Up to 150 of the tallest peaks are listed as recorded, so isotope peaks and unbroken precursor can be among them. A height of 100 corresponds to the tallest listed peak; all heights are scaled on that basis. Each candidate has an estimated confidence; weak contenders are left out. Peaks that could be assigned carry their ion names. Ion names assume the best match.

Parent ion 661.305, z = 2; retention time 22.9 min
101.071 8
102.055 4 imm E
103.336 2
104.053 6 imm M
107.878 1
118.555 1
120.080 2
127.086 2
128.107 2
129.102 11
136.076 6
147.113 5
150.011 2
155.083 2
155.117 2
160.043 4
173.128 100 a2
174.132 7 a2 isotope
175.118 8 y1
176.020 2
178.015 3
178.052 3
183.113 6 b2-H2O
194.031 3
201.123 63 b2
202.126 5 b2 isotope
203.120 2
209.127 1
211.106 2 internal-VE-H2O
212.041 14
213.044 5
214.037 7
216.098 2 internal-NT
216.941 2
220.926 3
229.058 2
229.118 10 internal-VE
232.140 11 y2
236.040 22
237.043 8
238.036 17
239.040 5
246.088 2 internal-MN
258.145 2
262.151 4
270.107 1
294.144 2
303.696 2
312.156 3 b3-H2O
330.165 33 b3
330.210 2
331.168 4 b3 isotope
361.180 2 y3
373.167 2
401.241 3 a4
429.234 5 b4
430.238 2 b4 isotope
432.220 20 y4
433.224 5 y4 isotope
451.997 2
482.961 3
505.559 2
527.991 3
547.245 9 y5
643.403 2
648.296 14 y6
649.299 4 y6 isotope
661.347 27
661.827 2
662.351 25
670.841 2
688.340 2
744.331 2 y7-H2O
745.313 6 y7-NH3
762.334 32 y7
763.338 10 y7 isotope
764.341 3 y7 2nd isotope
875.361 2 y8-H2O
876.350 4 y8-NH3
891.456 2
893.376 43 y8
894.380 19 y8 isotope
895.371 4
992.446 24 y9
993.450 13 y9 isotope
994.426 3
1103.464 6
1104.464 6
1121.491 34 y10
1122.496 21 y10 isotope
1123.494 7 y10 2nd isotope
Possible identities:
- TVEVMNTDAEGR - 0.99
Calculated mass: 1320.5980 Da; Backbone bonds with an ion: 10 of 11; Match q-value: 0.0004; Order not shown by the fragments: T1-V2

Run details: Protein cleavage by trypsin. The spectra were recorded on Q Exactive.